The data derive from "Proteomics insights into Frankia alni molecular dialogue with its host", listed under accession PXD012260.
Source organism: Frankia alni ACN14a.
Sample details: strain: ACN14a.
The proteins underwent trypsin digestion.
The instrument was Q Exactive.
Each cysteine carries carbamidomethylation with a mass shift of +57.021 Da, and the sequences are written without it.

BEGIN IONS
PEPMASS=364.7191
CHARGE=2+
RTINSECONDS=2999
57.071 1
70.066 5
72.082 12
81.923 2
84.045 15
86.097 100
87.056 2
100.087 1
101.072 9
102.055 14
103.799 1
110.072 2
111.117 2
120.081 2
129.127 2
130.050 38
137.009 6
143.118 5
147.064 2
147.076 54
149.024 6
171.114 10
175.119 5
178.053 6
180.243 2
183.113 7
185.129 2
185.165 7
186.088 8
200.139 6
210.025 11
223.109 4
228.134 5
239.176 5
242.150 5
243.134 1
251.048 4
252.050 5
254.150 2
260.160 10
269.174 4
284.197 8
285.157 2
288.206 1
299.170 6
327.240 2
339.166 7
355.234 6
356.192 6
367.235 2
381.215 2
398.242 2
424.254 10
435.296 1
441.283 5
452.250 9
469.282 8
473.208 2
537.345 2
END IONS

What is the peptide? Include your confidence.
LGLANLQ 95%

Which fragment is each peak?
y1 (147.076) | y2 (260.160) | b2 (171.114) | b3 (284.197) | b4 (355.234) | b5 (469.282) | y1-17 (130.050) | y2-18 (242.150) | y2-17 (243.134) | y3-18 (356.192) | b5-17 (452.250) | a2 (143.118) | a4 (327.240) | a5 (441.283) | int LA (185.129) | int AN (186.088) | int NL-28 (200.139) | int NL (228.134) | int LAN (299.170) | imm(Q-17) (84.045) | imm(L/I) (86.097) | imm(N) (87.056) | imm(Q) (101.072)

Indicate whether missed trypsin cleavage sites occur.
Count: 0.

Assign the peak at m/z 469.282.
Assignment for m/z 469.282: b5, i.e. the first 5 residues (LGLAN), charge 1+.

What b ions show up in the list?
b2, b3, b4 and b5.

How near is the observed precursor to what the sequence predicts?
Computed m/z 364.7187, giving +1.1 ppm error.